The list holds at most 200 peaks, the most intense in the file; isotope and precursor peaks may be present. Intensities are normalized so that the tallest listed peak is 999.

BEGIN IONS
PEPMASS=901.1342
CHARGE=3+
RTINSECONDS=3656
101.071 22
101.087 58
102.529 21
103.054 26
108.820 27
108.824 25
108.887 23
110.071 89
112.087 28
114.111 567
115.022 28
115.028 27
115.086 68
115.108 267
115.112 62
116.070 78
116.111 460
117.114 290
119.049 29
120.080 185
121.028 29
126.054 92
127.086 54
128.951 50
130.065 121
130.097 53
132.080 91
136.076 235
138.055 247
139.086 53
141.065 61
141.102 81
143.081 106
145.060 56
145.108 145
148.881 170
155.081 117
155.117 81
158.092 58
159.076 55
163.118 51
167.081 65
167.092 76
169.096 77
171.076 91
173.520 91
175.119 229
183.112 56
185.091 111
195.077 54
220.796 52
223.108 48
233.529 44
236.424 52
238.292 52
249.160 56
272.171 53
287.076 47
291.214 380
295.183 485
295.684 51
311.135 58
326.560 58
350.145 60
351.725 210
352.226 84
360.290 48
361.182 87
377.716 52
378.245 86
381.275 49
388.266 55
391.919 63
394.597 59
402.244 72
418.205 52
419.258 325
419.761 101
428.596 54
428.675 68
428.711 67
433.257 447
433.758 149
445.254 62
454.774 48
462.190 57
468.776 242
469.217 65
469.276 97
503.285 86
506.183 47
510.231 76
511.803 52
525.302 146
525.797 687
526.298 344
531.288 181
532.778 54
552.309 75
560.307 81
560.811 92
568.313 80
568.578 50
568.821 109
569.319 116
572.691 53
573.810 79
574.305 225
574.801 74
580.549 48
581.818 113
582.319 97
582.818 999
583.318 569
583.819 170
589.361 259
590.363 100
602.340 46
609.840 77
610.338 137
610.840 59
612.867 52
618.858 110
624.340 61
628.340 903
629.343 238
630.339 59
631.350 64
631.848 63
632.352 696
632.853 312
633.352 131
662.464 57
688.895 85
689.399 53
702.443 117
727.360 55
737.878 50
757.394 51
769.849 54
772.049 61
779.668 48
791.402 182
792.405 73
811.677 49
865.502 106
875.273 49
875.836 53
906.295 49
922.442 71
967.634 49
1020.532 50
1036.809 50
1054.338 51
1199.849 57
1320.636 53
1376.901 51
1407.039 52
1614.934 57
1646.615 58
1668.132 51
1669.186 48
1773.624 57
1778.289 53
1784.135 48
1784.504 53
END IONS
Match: (itraq4)-K(itraq4)D(cam)LYANNVLSGGTTMYPGIADR [high]
Modifications: an iTRAQ 4-plex tag on the N-terminus, an iTRAQ 4-plex tag on K1 and carbamidomethylation on D2; Formula: C112[13C]6H189N31[15N]2O37S; Monoisotopic mass: 2700.3785 Da; Mass error: +0.8 ppm; Matched intensity: 58%; Bonds covered: 14 of 21
Annotated peaks:
| m/z | ion |
|---|---|
| 175.119 | y1 |
| 361.182 | y3 |
| 531.288 | y5 |
| 628.340 | y6 |
| 791.402 | y7 |
| 922.442 | y8 |
| 589.361 | b2 |
| 295.183 | b2 2+ |
| 702.443 | b3 |
| 351.725 | b3 2+ |
| 865.502 | b4 |
| 433.257 | b4 2+ |
| 468.776 | b5 2+ |
| 525.797 | b6 2+ |
| 582.818 | b7 2+ |
| 632.352 | b8 2+ |
| 688.895 | b9 2+ |
| 158.092 | y1-NH3 |
| 610.338 | y6-H2O |
| 573.810 | b7-H2O 2+ |
| 574.305 | b7-NH3 2+ |
| 127.086 | PG-CO internal |
| 141.065 | GT-H2O internal |
| 145.060 | SG internal |
| 155.081 | PG internal |
| 159.076 | GT internal |
| 112.087 | R-NH3 immonium |
| 136.076 | Y immonium |
| 145.108 | whole tag |
| 114.111 | tag reporter |
| 115.108 | tag reporter |
| 115.112 | tag reporter |
| 116.111 | tag reporter |
| 117.114 | tag reporter |
| 295.684 | b2 2+ iso1 |
| 352.226 | b3 2+ iso1 |
| 433.758 | b4 2+ iso1 |
| 469.276 | b5 2+ iso1 |
| 526.298 | b6 2+ iso1 |
| 574.801 | b7-NH3 2+ iso1 |
| 583.318 | b7 2+ iso1 |
| 583.819 | b7 2+ iso2 |
| 590.363 | b2 iso1 |
| 629.343 | y6 iso1 |
| 632.853 | b8 2+ iso1 |
| 633.352 | b8 2+ iso2 |
| 689.399 | b9 2+ iso1 |
| 792.405 | y7 iso1 |

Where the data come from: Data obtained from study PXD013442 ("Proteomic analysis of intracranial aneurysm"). Species sampled: Homo sapiens. The sample: material: brain vessel tissue; groups in itraq mix: control and three intracranial aneurysm subgroups (pooled). Digestion protease: trypsin. The peptide ions were fragmented by HCD; the mass spectrometer was LTQ Orbitrap.